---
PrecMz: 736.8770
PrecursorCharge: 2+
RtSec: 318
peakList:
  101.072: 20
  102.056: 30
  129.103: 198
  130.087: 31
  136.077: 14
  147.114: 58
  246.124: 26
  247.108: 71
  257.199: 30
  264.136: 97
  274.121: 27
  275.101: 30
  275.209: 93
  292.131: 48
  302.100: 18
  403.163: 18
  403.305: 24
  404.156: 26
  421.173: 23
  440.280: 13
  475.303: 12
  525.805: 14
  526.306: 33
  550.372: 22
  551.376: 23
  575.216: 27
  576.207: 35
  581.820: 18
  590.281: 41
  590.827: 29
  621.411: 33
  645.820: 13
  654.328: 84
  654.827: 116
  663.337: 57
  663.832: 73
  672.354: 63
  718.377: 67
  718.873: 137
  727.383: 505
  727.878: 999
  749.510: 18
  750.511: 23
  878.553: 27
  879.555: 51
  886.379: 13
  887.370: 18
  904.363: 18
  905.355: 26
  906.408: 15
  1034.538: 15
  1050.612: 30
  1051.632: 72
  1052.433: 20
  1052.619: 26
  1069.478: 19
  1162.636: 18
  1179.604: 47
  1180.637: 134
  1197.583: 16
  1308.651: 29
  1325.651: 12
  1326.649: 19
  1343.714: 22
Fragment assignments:
y1	147.114
b10	1069.478
b11	1197.583
b12	1326.649
b12(2+)	663.832
y1-18	129.103
y1-17	130.087
b11-18	1179.604
b12-18	1308.651
b12-18(2+)	654.827
precursor-18(2+)	727.878
immonium E	102.056
Assignment: M[Oxidation]EKGPANPEVKEK
Confidence: 70%
Runners-up: something unlisted (30%)
Apparently also in the isolation window: QYEGDEKAFKKK (2+), giving y2 275.209, b2 292.131, y3 403.305, b3 421.173, y4 550.372, y5 621.411, y6 749.510, y7 878.553

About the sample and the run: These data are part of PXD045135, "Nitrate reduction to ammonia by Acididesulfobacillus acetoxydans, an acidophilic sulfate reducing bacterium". Sample: Acididesulfobacillus acetoxydans. Protease for the digest: trypsin. How were the spectra acquired? On Orbitrap Exploris 480, using HCD.